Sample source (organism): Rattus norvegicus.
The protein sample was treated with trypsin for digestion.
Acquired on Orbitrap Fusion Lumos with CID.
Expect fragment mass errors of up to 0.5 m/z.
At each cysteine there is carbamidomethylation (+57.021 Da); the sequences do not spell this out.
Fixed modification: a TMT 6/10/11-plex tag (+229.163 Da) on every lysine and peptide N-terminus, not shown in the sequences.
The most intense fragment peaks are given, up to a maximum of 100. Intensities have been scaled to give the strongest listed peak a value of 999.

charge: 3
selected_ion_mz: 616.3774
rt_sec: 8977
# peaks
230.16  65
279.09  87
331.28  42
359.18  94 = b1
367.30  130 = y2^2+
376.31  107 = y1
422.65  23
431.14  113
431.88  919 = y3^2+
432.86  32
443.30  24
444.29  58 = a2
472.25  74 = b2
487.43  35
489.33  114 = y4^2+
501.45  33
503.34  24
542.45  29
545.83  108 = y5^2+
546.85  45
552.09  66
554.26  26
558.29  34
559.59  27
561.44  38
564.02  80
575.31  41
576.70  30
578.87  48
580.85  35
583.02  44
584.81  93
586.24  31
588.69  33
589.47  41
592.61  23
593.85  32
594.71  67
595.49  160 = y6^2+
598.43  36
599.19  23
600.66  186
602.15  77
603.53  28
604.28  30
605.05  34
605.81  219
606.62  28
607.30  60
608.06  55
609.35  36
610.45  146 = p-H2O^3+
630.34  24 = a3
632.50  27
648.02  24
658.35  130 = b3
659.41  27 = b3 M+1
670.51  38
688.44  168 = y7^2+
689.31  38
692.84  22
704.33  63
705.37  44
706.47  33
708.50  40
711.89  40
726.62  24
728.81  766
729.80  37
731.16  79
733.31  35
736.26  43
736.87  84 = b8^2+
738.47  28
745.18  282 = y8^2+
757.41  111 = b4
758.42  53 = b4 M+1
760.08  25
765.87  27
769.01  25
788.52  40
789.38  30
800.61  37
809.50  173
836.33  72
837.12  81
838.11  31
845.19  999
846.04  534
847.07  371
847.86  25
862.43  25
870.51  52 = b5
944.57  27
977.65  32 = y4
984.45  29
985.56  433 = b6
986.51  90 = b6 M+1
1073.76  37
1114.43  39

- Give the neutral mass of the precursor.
  Neutral mass = 3 × (m/z − 1.00728) = 1846.110 Da.

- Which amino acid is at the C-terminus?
  That is lysine (K).

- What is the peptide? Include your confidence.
  1. ELWVIDEKK | confident, 99%

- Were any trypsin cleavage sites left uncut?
  1 in total, after K8.